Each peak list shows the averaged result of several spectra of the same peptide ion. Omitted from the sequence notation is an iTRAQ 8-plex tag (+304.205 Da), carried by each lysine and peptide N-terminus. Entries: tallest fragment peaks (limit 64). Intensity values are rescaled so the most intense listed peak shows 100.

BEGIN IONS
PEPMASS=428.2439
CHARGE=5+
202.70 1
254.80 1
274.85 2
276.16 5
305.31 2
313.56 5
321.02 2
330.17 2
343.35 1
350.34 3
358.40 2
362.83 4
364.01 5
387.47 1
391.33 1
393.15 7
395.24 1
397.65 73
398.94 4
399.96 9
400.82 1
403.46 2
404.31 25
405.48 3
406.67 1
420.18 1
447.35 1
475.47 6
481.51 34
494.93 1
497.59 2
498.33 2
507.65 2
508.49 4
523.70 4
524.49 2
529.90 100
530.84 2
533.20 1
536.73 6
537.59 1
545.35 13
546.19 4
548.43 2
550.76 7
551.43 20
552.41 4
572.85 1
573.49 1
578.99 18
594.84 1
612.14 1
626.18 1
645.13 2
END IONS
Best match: VFPN(deam)GEVQYLHPK
Confidence: 0.98
Other possibilities: nothing close
Mods: deamidation on N4
Molecular formula: C86[13C]14H153N23[15N]2O26
Monoisotopic mass: 2136.1829 Da
Annotation: y4++ at 399.96, b1 at 404.31, b1 isotope at 405.48, b6++ at 475.47, y5++ at 481.51, y11+++ at 529.90, y6++ at 545.35, y2 at 548.43, b2 at 551.43, b2 isotope at 552.41, y12+++ at 578.99

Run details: This sample is of Arabidopsis thaliana origin. The spectra were recorded with CID fragmentation. Fragment masses are of low resolution, good to about 0.5 m/z.